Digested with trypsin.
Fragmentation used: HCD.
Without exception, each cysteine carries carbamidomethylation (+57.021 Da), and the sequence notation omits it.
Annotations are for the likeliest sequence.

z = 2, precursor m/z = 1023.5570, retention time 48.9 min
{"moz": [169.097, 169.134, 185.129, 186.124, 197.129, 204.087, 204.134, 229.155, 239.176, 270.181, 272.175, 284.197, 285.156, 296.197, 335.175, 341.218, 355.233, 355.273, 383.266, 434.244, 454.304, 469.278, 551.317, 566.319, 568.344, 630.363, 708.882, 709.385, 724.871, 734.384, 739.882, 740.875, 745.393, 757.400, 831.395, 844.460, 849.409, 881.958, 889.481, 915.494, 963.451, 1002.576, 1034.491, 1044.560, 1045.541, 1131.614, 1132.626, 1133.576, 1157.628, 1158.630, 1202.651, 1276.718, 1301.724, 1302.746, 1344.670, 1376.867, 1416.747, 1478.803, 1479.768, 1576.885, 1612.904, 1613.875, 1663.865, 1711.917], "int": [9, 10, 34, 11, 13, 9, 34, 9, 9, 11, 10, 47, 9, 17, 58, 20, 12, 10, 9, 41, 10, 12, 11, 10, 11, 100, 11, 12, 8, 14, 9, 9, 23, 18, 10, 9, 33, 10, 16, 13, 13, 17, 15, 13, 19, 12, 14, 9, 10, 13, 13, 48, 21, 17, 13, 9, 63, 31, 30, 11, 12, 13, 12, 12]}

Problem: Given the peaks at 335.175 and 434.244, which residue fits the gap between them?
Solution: The spacing of 99.069 matches valine (V), whose residue mass is 99.068.

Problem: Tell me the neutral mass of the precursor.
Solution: That works out to 2045.099 Da: (m/z − 1.00728) × 2.

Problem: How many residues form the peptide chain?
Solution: The peptide is 20 residues long.

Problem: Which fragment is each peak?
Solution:
y2 +GK 204.134
y3 +M 335.175
y4 +V 434.244
y6 +PV 630.363
y7 +D 745.393
y8 +V 844.460
y9 +A 915.494
y11 +LE 1157.628
y14^2 +PSH 739.882
y16 +AN 1663.865
y17^2 +V 881.958
b2 +IA 185.129
b3 +V 284.197
b4 +V 383.266
b5 +A 454.304
b6 +N 568.344
b9 +PSH 889.481
b10 +L 1002.576
b11 +E 1131.614
b11^2 566.319
b12 +A 1202.651
b13 +V 1301.724
b14 +D 1416.747
b14^2 708.882
b15^2 +P 757.400
b17 +VV 1711.917
y2-18 186.124
b6-17 551.317
a4 355.273
int PV-28 169.134
int PV 197.129
int AVV 270.181
int VAN 285.156
int PVV 296.197
int AVVA 341.218
b14^2+i 709.385
b11+i 1132.626
y11+i 1158.630

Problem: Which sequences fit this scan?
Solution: IAVVANPSHLEAVDPVVMGK, 99%

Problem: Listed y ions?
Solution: y2, y3, y4, y6, y7, y8, y9, y11, y14, y16 and y17.

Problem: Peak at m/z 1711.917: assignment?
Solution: At m/z 1711.917 the ion is b17, which denotes the first 17 residues (IAVVANPSHLEAVDPVV), charge 1+.

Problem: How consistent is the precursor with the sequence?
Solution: The error is +0.7 ppm relative to the theoretical m/z of 1023.5562.

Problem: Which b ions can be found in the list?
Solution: b2, b3, b4, b5, b6, b9, b10, b11, b12, b13, b14, b15 and b17.